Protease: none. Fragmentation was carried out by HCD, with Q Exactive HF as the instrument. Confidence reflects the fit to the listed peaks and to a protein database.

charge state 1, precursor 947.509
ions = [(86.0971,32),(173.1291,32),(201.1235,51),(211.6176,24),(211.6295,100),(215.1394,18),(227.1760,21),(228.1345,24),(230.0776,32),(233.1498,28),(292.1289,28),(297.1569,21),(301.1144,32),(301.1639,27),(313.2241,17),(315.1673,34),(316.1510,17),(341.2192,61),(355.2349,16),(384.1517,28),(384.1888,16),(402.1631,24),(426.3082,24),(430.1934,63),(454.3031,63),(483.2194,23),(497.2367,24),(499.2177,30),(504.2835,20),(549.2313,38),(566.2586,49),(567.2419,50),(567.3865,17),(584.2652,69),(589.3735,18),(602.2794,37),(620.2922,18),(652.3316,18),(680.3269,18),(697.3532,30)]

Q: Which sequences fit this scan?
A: SLNDATITL (confidence 0.99)

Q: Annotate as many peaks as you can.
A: 86.0971 [L/I immonium], 173.1291 [a2], 201.1235 [b2], 215.1394 [y2-H2O], 233.1498 [y2], 301.1144 [NDA internal], 315.1673 [b3], 402.1631 [NDAT internal], 430.1934 [b4], 483.2194 [b5-H2O], 584.2652 [b6-H2O], 602.2794 [b6], 697.3532 [b7-H2O]

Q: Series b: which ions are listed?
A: b2, b3, b4 and b6.

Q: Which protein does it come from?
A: Nectin-3 (NECTIN3, Q9NQS3), residues 127 to 135.

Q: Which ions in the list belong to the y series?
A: y2.